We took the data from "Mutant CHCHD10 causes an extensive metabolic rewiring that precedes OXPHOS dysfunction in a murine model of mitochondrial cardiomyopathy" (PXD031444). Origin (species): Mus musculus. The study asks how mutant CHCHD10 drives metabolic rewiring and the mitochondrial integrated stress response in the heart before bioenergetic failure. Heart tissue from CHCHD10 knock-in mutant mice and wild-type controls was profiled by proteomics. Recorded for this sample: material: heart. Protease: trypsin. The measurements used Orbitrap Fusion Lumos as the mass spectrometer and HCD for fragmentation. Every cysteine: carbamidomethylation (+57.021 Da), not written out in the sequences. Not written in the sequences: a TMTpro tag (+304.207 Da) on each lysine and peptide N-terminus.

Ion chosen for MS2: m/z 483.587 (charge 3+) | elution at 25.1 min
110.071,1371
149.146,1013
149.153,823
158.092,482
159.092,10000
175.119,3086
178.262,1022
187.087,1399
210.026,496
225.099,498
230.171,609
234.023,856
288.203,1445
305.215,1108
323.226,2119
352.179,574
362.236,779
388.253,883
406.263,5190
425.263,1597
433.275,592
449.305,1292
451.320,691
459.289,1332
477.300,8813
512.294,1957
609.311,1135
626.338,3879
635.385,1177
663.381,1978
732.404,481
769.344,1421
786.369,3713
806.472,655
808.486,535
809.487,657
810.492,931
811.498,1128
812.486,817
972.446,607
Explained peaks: 159.092 imm. W | 477.300 b2 | 406.263 b1 | 626.338 y5 | 786.369 y6 | 175.119 y1 | 663.381 b3 | 512.294 y4 | 425.263 y3 | 288.203 y2 | 769.344 y6-17 | 110.071 imm. H | 459.289 b2-18 | 449.305 a2 | 635.385 a3 | 609.311 y5-17 | 305.215 whole tag | 972.446 y7 | 225.099 int(SH) | 158.092 y1-17
Top hit: TAWCNSHLR
ID confidence: secure
Also possible: nothing close
Elemental formula: C56[13C]7H98N18[15N]2O17S; Theoretical neutral mass: 1447.7315 Da; Backbone bonds with an ion: 8 of 8; Precursor neutral mass: 1447.739 Da; Specificity: one end was not made by the enzyme